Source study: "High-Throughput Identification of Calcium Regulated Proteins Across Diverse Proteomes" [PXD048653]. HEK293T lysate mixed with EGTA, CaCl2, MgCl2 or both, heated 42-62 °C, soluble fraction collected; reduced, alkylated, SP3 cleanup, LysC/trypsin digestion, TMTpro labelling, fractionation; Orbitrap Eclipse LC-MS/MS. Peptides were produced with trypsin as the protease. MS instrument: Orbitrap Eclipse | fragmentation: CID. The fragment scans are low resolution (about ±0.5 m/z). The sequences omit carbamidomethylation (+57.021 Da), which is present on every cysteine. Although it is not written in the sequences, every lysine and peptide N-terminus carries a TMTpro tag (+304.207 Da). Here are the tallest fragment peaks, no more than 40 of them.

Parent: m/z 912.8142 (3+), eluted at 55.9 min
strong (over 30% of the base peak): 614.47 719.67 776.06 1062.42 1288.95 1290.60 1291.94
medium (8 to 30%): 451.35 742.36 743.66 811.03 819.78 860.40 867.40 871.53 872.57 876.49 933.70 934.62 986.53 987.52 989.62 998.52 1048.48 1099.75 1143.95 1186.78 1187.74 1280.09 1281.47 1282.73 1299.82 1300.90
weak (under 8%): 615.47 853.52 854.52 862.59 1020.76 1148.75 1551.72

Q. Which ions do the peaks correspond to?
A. 451.35 y1+ +K; 614.47 y2+ +Y; 871.53 y4+ +EQ; 986.53 y5+ +D; 1099.75 y6+ +L; 1186.78 y7+ +S; 1299.82 y8+ +I; 1020.76 b7+; 1148.75 b9+ +GA; 719.67 b12++ +SSD; 776.06 b13++ +I; 819.78 b14++ +S; 1062.42 b18++; 1143.95 b19++ +Y; 853.52 y4-H2O+; 1282.73 y8-NH3+; 742.36 y3+ or y10-H2O++; 933.70 b16++ or b6+; 615.47 y2+ isotope; 872.57 y4+ isotope

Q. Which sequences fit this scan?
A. RTGSNISGASSDISLDEQYK
Certainty: confident

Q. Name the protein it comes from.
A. Oxysterol-binding protein 1 (OSBP, P22059), residues 376 to 395.

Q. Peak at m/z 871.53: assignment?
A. m/z 871.53, ion y4+, the last 4 residues (EQYK), charge 1+.